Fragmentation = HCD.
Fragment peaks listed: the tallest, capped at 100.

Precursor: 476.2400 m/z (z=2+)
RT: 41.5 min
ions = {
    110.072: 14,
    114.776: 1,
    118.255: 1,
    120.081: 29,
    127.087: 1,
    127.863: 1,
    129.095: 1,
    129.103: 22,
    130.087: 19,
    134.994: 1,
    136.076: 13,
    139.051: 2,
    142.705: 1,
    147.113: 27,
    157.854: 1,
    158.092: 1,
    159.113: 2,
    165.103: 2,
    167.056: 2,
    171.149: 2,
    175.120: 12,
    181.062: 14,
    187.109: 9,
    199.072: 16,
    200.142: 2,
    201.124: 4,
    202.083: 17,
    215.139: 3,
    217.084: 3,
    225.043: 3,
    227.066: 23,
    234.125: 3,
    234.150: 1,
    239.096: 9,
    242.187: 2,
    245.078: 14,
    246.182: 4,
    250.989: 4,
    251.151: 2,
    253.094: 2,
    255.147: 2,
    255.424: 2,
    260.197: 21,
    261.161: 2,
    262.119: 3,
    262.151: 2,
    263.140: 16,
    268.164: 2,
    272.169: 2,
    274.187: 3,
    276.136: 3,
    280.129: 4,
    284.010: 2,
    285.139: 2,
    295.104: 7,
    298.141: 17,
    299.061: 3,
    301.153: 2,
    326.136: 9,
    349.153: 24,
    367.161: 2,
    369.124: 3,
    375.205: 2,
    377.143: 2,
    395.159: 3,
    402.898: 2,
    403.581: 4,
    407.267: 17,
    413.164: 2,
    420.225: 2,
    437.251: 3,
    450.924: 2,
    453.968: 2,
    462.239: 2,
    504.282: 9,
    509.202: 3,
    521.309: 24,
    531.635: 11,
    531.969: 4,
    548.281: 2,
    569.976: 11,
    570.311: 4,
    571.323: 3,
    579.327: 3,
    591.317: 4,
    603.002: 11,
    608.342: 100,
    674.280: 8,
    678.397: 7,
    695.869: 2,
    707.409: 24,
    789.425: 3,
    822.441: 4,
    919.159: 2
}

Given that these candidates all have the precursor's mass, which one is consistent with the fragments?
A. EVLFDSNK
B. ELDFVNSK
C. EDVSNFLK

Answer C: EDVSNFLK. Ion types: b and y; matched: 2 for A, 2 for B and 9 for C.

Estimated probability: 0.90
Assignments:
- y1, 147.11
- y2, 260.20
- y3, 407.27
- y4, 521.31
- y4++, 261.16
- y5, 608.34
- y6, 707.41
- y7, 822.44
- b2, 245.08
- y1-H2O, 129.10
- y1-NH3, 130.09
- y2-H2O, 242.19
- y4-NH3, 504.28
- y5-NH3, 591.32
- b2-H2O, 227.07
- b3-H2O, 326.14
- b4-H2O, 413.16
- b6-H2O, 674.28
- a2, 217.08
- internal VS-CO, 159.11
- internal VS, 187.11
- internal SN, 202.08
- internal NF-CO, 234.13
- internal NF, 262.12
- internal VSN, 301.15
- internal SNF, 349.15
- internal NFL, 375.21
- internal SNFL, 462.24
- immonium F, 120.08